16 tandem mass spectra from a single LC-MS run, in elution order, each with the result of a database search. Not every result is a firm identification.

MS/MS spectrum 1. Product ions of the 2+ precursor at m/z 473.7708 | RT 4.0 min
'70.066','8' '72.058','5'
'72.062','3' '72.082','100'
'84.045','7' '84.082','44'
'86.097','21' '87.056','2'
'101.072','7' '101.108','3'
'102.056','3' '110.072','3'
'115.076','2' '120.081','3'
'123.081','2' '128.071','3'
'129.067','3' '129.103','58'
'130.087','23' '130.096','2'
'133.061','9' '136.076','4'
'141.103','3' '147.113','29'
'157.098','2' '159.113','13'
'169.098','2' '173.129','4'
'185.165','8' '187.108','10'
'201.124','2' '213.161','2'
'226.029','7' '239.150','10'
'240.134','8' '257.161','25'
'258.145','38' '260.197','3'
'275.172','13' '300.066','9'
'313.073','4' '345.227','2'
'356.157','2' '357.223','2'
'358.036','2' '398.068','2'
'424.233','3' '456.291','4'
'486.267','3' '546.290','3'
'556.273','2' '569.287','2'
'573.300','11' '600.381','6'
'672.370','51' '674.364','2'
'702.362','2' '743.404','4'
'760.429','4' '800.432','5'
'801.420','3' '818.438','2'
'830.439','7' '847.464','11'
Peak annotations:
- 147.113: y1 +K
- 275.172: y2 +Q
- 760.429: y6
- 847.464: y7 +S
- 424.233: y7++
- 187.108: b2 +VS
- 456.291: b4 +LR
- 672.370: b6 +TD
- 800.432: b7 +Q
- 129.103: y1-H2O
- 130.087: y1-NH3
- 257.161: y2-H2O
- 258.145: y2-NH3
- 743.404: y6-NH3
- 830.439: y7-NH3
- 169.098: b2-H2O
- 159.113: a2
- 173.129: int. SL-CO
- 201.124: int. SL
- 357.223: int. SLR
- 486.267: int. LRTD
- 72.082: immonium V
- 84.045: immonium Q-NH3
- 84.082: immonium K-NH3
- 86.097: immonium L/I
- 101.072: immonium Q
- 101.108: immonium K
Best match: VSLRTDQK
Probability correct: 75%
Other candidates: n/a

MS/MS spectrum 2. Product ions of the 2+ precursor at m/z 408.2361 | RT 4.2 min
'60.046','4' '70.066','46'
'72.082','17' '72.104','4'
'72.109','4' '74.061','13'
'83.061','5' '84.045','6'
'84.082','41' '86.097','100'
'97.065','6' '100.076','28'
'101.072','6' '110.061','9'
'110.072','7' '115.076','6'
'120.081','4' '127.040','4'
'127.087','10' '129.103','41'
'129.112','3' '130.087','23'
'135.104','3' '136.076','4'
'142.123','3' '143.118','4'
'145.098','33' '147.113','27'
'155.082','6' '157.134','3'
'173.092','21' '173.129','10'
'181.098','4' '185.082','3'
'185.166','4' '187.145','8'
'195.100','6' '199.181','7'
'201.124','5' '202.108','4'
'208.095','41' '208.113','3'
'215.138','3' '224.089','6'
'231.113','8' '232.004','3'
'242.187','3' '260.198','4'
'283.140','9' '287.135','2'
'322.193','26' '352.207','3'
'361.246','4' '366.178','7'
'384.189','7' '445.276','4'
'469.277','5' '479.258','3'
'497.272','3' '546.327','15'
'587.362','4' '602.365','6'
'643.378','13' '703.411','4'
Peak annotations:
- 147.113: y1 +K
- 260.198: y2 +L
- 361.246: y3 +T
- 546.327: y5 +GQ
- 643.378: y6 +P
- 322.193: y6++
- 173.092: b2 +AT
- 129.103: y1-H2O
- 130.087: y1-NH3
- 242.187: y2-H2O
- 155.082: b2-H2O
- 145.098: a2
- 187.145: int. TL-CO
- 215.138: int. TL
- 283.140: int. PGQ
- 287.135: int. GQT
- 384.189: int. TPGQ
- 497.272: int. PGQTL
- 70.066: immonium P
- 74.061: immonium T
- 84.045: immonium Q-NH3
- 84.082: immonium K-NH3
- 86.097: immonium L/I
- 101.072: immonium Q
Best match: ATPGQTLK
Probability correct: 80%
Other candidates: n/a

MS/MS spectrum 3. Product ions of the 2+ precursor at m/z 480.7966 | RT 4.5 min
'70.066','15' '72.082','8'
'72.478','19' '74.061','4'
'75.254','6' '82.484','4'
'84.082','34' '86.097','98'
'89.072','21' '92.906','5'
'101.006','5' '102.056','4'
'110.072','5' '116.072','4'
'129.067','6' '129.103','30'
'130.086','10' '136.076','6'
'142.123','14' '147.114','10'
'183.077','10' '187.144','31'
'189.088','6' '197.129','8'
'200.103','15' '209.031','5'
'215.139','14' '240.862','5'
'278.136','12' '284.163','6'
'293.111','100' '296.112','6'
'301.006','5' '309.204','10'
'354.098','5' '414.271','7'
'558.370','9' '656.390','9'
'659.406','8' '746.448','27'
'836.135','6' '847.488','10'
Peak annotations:
- 147.114: y1 +K
- 558.370: y5
- 746.448: y7 +ST
- 847.488: y8 +T
- 215.139: b2 +IT
- 129.103: y1-H2O
- 130.086: y1-NH3
- 197.129: b2-H2O
- 284.163: b3-H2O
- 187.144: a2
- 74.061: immonium T
- 84.082: immonium K-NH3
- 86.097: immonium L/I
Best match: ITSTAARIK
Probability correct: 80%
Other candidates: n/a

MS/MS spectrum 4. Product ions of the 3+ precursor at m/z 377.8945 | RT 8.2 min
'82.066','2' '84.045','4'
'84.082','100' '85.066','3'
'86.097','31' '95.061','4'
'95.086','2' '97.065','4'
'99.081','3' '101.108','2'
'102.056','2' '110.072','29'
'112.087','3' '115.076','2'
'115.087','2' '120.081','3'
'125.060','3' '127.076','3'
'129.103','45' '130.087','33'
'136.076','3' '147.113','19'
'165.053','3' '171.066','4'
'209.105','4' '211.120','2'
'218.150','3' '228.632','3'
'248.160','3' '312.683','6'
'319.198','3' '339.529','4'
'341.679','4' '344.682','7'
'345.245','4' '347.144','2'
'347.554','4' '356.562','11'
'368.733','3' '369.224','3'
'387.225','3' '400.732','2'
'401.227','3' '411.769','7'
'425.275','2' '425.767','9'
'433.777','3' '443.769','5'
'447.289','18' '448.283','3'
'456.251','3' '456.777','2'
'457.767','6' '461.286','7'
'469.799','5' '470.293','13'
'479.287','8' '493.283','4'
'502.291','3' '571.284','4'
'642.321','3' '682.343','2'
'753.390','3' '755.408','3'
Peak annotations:
- 147.113: y1 +K
- 218.150: y2 +A
- 344.682: b5++
- 401.227: b6++ +I
- 457.767: b7++ +L
- 493.283: b8++ +A
- 129.103: y1-H2O
- 130.087: y1-NH3
- 356.562: p-CH4SO+++
- 84.045: immonium E-H2O
- 84.082: immonium K-NH3
- 86.097: immonium L/I
- 101.108: immonium K
- 102.056: immonium E
- 112.087: immonium R-NH3
Best match: M[Oxidation]RVERILAK
Probability correct: 60%
Other candidates: n/a

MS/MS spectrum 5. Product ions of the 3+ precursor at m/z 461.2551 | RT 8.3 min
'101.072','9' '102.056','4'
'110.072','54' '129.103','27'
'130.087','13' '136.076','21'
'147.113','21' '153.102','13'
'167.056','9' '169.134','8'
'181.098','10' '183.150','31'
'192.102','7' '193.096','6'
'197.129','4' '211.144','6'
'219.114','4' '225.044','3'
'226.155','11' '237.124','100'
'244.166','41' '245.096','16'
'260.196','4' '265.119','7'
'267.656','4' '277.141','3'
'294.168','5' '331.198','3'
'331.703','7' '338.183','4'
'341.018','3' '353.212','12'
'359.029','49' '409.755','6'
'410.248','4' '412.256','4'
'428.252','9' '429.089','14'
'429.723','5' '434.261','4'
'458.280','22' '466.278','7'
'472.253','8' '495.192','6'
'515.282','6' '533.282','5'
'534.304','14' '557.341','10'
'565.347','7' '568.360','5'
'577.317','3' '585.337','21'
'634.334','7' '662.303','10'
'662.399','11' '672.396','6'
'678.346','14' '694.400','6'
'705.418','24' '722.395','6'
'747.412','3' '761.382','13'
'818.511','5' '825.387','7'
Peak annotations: none
Best match: no reliable match

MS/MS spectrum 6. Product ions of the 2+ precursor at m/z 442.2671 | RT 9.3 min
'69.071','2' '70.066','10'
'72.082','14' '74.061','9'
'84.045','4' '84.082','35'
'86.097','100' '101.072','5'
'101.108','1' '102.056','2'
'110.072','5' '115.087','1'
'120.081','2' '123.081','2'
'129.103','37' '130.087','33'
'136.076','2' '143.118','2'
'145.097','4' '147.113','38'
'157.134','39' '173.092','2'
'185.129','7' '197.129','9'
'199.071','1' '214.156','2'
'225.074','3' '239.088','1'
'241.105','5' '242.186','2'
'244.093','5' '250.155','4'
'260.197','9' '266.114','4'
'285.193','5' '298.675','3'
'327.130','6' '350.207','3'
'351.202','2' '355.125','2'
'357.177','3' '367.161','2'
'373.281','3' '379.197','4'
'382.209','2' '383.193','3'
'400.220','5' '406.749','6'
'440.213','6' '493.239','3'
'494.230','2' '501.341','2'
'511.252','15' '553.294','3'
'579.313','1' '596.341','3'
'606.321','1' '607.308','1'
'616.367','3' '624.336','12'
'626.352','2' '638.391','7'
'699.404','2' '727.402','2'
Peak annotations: none
Best match: unknown

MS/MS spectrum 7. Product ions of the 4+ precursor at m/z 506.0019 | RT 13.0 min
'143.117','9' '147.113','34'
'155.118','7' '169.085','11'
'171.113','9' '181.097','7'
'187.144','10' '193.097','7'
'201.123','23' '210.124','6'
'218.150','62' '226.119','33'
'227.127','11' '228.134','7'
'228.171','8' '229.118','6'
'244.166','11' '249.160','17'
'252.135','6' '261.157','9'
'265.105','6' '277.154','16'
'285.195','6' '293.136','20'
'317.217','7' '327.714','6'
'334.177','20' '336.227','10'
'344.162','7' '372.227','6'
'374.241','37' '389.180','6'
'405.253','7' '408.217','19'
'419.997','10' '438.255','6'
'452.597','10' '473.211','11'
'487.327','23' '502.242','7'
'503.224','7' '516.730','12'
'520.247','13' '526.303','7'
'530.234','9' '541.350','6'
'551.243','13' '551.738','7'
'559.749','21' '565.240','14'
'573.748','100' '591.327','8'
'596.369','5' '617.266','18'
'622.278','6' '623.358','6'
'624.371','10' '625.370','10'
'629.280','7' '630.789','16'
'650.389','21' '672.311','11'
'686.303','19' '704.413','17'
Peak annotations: none
Best match: none found

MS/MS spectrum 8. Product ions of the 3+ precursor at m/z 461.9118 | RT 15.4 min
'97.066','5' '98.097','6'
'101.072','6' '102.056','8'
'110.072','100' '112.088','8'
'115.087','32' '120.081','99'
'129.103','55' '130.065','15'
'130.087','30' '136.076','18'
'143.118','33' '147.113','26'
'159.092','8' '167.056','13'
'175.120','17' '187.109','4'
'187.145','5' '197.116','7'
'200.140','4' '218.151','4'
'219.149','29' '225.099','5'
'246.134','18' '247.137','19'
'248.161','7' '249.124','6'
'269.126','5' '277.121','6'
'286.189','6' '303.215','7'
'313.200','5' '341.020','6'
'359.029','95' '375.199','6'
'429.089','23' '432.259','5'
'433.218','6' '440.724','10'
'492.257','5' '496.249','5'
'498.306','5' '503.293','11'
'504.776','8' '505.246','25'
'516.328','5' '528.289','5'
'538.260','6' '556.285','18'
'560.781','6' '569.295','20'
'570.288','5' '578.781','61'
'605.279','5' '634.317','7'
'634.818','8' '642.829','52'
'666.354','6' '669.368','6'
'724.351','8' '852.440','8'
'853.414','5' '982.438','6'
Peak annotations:
- 147.113: y1 +K
- 303.215: y2 +R
- 432.259: y3 +E
- 503.293: y4 +A
- 666.354: y5 +Y
- 852.440: y6 +W
- 504.776: y7++ +R
- 569.295: y8++ +E
- 642.829: y9++ +F
- 129.103: y1-H2O
- 130.087: y1-NH3
- 286.189: y2-NH3
- 560.781: y8-NH3++
- 634.317: y9-NH3++
- 219.149: a2
- 433.218: int. FER
- 102.056: immonium E
- 112.088: immonium R-NH3
- 120.081: immonium F
- 136.076: immonium Y
- 159.092: immonium W
- 634.818: y9-NH3++ M+1
Best match: VFERWYAERK
Probability correct: 99%
Other candidates: n/a

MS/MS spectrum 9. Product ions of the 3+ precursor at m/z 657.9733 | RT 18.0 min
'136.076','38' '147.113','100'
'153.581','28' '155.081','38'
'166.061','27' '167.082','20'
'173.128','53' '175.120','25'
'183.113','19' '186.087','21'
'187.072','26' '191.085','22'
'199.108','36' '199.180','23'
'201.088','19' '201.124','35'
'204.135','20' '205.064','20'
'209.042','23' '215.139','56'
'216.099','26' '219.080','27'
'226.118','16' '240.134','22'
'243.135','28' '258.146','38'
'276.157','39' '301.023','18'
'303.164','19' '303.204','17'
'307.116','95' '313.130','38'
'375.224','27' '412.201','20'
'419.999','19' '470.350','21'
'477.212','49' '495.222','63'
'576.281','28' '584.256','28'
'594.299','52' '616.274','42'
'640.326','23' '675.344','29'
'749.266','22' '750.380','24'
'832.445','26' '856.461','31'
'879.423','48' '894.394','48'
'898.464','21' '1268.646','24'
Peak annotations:
- 147.113: y1 +K
- 276.157: y2 +E
- 375.224: y3 +V
- 894.394: y8
- 495.222: b4
- 594.299: b5 +V
- 750.380: b7 +VG
- 879.423: b8 +E
- 258.146: y2-H2O
- 477.212: b4-H2O
- 576.281: b5-H2O
- 675.344: b6-H2O
Best match: EDIHVVGEAQDGM[Oxidation]EAVEK
Probability correct: 90%
Other candidates: n/a

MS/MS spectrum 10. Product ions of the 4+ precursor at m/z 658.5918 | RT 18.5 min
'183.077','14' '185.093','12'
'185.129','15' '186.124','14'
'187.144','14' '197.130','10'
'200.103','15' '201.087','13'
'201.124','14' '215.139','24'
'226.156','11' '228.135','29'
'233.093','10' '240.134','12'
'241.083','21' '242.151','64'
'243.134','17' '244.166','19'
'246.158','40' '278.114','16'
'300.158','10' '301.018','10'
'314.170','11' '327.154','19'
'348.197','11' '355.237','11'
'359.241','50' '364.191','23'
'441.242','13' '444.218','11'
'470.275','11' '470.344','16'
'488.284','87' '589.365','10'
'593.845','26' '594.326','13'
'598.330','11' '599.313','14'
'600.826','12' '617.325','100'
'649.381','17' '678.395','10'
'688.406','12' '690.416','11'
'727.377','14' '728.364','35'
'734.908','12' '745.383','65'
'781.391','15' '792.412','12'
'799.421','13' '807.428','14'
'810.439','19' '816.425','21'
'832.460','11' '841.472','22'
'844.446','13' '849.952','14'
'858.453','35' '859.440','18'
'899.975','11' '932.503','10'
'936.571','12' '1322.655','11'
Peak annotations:
- 246.158: y2 +AR
- 359.241: y3 +I
- 488.284: y4 +E
- 617.325: y5 +E
- 745.383: y6 +Q
- 816.425: y7 +A
- 242.151: b3 +VAA
- 355.237: b4 +L
- 807.428: b15++
- 470.275: y4-H2O
- 599.313: y5-H2O
- 300.158: y5-H2O++
- 727.377: y6-H2O
- 728.364: y6-NH3
- 364.191: y6-H2O++
- 594.326: b6-NH3
- 185.129: int. AL
- 200.103: int. AQ
- 215.139: int. EI-CO
- 243.134: int. EI
- 314.170: int. EIA
Best match: VAALQQDKQRLM[Oxidation]GGTTTAQEEIAR
Probability correct: 90%
Other candidates: n/a

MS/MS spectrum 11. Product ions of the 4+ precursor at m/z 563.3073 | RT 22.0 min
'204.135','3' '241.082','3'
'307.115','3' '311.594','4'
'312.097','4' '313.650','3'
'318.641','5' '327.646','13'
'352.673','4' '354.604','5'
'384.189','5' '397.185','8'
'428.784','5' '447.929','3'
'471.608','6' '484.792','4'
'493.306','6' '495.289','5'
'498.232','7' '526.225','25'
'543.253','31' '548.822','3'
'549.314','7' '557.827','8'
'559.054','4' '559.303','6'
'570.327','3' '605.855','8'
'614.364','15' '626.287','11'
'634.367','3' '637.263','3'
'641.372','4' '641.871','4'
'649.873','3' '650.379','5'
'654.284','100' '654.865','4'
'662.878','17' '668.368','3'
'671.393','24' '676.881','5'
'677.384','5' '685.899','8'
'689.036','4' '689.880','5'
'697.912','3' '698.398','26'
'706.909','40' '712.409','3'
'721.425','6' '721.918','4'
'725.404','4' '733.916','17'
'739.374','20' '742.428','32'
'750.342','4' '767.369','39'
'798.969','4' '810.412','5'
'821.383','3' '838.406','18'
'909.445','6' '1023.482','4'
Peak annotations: none
Best match: unidentified

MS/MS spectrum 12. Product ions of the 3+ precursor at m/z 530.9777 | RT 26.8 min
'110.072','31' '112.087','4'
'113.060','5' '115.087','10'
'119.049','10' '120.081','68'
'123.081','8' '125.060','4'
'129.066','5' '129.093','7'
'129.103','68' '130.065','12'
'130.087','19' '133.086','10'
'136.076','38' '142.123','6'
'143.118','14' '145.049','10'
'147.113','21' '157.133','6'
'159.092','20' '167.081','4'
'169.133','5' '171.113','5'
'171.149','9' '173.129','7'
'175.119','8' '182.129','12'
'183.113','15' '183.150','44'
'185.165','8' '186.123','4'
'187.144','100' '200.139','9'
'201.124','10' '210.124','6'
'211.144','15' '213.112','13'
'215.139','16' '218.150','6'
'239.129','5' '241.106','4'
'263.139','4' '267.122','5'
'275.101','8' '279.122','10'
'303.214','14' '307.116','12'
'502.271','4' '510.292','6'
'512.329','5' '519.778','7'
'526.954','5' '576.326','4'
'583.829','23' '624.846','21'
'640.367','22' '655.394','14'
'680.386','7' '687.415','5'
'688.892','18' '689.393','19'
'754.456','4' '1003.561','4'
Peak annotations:
- 147.113: y1 +K
- 303.214: y2 +R
- 510.292: y9++
- 583.829: y10++ +F
- 640.367: y11++ +L
- 688.892: y12++ +P
- 215.139: b2 +TI
- 129.103: y1-H2O
- 130.087: y1-NH3
- 680.386: y12-NH3++
- 187.144: a2
- 112.087: immonium R-NH3
- 120.081: immonium F
- 689.393: y12++ M+1
Best match: TIPLFGRIFAGDRK
Probability correct: 90%
Other candidates: n/a

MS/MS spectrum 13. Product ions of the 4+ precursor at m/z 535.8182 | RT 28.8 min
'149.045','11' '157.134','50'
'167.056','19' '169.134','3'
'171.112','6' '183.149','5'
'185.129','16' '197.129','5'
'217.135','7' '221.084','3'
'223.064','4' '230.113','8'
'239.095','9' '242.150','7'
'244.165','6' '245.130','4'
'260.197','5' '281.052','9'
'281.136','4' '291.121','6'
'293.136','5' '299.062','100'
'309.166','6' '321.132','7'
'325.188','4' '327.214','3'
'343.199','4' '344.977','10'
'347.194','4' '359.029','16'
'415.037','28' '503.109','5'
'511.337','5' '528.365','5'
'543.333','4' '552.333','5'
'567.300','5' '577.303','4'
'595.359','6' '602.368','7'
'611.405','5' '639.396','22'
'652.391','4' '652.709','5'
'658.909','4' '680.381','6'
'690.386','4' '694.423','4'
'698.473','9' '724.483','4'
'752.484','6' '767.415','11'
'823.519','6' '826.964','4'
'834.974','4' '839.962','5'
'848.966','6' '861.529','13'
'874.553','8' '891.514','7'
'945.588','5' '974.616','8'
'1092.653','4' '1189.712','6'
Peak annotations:
- 260.197: y2 +LK
- 874.553: y7
- 945.588: y8 +A
- 1092.653: y9 +F
- 1189.712: y10 +P
- 595.359: y10++
- 652.709: y18+++
- 185.129: b2 +AL
- 242.150: b3 +G
- 157.134: a2
Best match: ALGAPRANLSPFAPRIFTLK
Probability correct: 90%
Other candidates: n/a
Likely interfering peptide: GIRLAQLALTQLYGIRKPK, 4+, precursor 535.59. Ions: b2 171.112, y2 244.165, b3 327.214, b5 511.337, y4 528.365, b6 639.396, y6 698.473, b7 752.484, b8 823.519, y7 861.529, y8 974.616

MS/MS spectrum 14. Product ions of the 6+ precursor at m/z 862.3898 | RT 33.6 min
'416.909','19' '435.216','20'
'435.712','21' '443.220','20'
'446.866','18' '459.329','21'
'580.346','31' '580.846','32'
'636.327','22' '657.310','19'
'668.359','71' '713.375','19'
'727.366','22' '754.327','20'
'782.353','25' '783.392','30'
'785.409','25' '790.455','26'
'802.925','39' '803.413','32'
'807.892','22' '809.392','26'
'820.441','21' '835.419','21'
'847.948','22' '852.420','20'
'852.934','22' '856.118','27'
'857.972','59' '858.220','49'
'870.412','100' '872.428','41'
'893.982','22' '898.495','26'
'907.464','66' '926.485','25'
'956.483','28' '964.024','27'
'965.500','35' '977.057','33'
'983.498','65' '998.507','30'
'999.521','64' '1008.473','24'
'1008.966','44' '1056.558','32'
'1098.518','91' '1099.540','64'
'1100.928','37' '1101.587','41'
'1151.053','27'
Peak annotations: none
Best match: no reliable match

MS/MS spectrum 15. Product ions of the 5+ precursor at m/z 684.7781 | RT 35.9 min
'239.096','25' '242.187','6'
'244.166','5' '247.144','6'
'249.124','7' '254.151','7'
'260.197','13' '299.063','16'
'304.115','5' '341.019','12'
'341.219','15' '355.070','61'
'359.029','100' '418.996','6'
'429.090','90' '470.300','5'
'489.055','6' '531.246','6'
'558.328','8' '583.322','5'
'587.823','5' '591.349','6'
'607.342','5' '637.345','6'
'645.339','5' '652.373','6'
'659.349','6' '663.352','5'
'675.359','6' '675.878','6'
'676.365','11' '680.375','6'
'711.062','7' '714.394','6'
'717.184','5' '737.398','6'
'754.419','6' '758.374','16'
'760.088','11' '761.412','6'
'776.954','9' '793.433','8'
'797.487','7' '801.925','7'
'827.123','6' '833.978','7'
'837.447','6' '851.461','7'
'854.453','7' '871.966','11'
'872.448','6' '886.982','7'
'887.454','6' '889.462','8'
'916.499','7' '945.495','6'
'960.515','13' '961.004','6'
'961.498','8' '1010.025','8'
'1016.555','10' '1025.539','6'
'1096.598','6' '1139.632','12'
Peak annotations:
- 260.197: y2 +IK
- 797.487: y8
- 776.954: y14++
- 1016.555: y18++
- 711.062: y19+++ +V
- 1139.632: y20++ +F
- 760.088: y20+++
- 341.219: b3 +NLL
- 758.374: b7
- 242.187: y2-H2O
- 1025.539: b10-H2O
Best match: NLLNSTDIATVFVDNHLHITRFTPQAAAVIK
Probability correct: 90%
Other candidates: n/a

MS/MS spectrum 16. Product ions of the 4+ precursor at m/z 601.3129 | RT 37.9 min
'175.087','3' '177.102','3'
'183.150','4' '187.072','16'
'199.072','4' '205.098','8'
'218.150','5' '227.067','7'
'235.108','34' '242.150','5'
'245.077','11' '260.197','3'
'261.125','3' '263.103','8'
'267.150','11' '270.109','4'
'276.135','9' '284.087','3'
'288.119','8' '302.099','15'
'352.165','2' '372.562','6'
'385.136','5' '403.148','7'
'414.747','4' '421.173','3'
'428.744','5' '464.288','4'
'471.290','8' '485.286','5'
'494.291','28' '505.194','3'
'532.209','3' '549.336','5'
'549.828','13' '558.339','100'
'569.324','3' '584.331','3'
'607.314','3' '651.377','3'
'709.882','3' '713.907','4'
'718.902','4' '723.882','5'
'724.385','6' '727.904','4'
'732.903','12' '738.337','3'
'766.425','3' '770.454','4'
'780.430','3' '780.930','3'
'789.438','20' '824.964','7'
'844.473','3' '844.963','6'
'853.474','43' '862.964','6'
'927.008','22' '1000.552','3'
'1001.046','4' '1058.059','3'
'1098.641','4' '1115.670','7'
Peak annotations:
- 260.197: y2 +LK
- 464.288: y4 +GF
- 1115.670: y9
- 558.339: y9++
- 372.562: y9+++
- 651.377: y11++ +AD
- 732.903: y12++ +Y
- 789.438: y13++ +L
- 824.964: y14++ +A
- 853.474: y15++ +G
- 569.324: y15+++
- 927.008: y16++ +F
- 1000.552: y17++ +F
- 1058.059: y18++ +D
- 288.119: b3 +TGE
- 403.148: b4 +D
- 1098.641: y9-NH3
- 549.336: y9-H2O++
- 549.828: y9-NH3++
- 724.385: y12-NH3++
- 780.930: y13-NH3++
- 844.473: y15-H2O++
- 844.963: y15-NH3++
- 270.109: b3-H2O
- 385.136: b4-H2O
- 532.209: b5-H2O
- 177.102: int. FG-CO
- 187.072: int. GE
- 205.098: int. FG
- 227.067: int. ED-H2O
- 235.108: int. YA
- 242.150: int. GAL
- 245.077: int. ED
- 263.103: int. DF
- 276.135: int. FGA
- 284.087: int. GED-H2O
- 302.099: int. GED
- 352.165: int. FFG
- 1001.046: y17++ M+1
Best match: TGEDFFGALYADPRRLEGFLK
Probability correct: 99%
Other candidates: n/a

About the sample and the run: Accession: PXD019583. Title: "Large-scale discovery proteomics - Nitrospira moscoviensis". Species: Nitrospira moscoviensis. The sample: strain: M-1; genome: NZ_CP011801.1; material: cells; medium: NOB mineral salts medium with nitrite; setting: membrane bioreactor, steady state; extract: membrane protein fraction (DDM solubilised). The digest was prepared with trypsin. Acquisition instrument: Q Exactive.